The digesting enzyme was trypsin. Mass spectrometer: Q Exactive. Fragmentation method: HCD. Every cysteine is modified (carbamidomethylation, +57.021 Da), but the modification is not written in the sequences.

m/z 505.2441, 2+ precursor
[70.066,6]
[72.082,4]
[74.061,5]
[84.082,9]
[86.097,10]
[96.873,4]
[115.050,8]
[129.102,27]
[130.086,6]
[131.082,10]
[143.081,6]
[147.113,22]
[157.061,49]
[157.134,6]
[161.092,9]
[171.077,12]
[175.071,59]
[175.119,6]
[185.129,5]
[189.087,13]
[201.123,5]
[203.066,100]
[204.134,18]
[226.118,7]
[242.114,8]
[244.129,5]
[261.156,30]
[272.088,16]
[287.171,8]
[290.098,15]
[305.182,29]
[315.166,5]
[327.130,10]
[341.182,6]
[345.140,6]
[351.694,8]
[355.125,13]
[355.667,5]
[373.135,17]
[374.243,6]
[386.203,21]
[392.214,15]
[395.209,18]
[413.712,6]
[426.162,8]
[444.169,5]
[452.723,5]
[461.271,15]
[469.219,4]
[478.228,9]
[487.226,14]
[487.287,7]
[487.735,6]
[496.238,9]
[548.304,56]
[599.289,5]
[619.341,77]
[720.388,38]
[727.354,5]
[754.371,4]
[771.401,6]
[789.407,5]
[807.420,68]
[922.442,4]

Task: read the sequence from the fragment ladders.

With m/z 505.2441 and charge 2+, the precursor has a neutral mass of 1008.474 Da.

y ladder from the C-terminus, baseline water + proton = 19.018:
y1 147.113: +128.095 = K
y2 261.156: +114.043 = N
y3 374.243: +113.087 = L/I
y4 461.271: +87.028 = S
y5 548.304: +87.033 = S
y6 619.341: +71.037 = A
y7 720.388: +101.047 = T
y8 807.420: +87.032 = S
y9 922.442: +115.022 = D
Interval from the last y ion to the full peptide (MH+): 87.04 = S

From a start of one proton (1.007), the b ions read from the N-terminal end:
b2 203.066: +202.059 = perhaps A + M, or D + S (order unknown)
b3 290.098: +87.032 = S

Answer: the peptide is SDSTASSINK, with calculated mass 1008.472 Da. Caveat: nothing in these steps tells L from I.

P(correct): 99%
Fragment matches: 147.11 y1 | 261.16 y2 | 374.24 y3 | 461.27 y4 | 548.30 y5 | 619.34 y6 | 720.39 y7 | 807.42 y8 | 922.44 y9 | 203.07 b2 | 290.10 b3 | 129.10 y1-18 | 130.09 y1-17 | 244.13 y2-17 | 351.69 y7-18^2 | 789.41 y8-18 | 395.21 y8-18^2 | 452.72 y9-18^2 | 272.09 b3-18 | 373.14 b4-18 | 444.17 b5-18 | 175.07 a2 | 496.24 precursor-18^2 | 161.09 int. ST-28 | 171.08 int. ST-18 | 189.09 int. ST | 201.12 int. SI | 315.17 int. SIN | 74.06 T immonium | 84.08 K-17 immonium | 86.10 L/I immonium